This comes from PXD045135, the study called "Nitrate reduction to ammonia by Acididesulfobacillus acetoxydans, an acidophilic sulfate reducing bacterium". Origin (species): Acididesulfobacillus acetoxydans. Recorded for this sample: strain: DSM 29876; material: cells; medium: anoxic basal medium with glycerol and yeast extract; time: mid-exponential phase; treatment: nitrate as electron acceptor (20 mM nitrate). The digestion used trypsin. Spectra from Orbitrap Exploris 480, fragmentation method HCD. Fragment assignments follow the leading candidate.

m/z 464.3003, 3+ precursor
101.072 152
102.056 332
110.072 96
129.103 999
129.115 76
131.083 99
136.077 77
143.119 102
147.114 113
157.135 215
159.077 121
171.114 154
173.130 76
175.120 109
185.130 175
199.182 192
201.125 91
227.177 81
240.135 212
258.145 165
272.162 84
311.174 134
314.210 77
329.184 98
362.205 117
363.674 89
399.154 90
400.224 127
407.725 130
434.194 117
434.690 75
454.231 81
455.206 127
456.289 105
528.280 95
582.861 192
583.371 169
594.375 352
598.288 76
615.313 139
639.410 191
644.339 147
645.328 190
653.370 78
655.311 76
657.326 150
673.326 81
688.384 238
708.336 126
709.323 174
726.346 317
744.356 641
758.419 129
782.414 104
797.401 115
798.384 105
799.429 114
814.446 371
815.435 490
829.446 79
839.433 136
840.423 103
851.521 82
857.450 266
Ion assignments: imm E = 102.056; y1-H2O = 129.103; imm R = 129.115; y1 = 147.114; a2 = 199.182; b2 = 227.177; b3 = 314.210; y10^2 = 582.861; y5 = 594.375; y11^2 = 639.410; y7 = 851.521
Peptide: ILSLLEKPPRPK [good]
Calculated mass: 1389.8708 Da
Intensity explained: 25%
Protein: Stage 0 sporulation protein A homolog (DEACI_2090, A0A8S0VX02)
Stretches of unproven order: E6-K7, P8-P11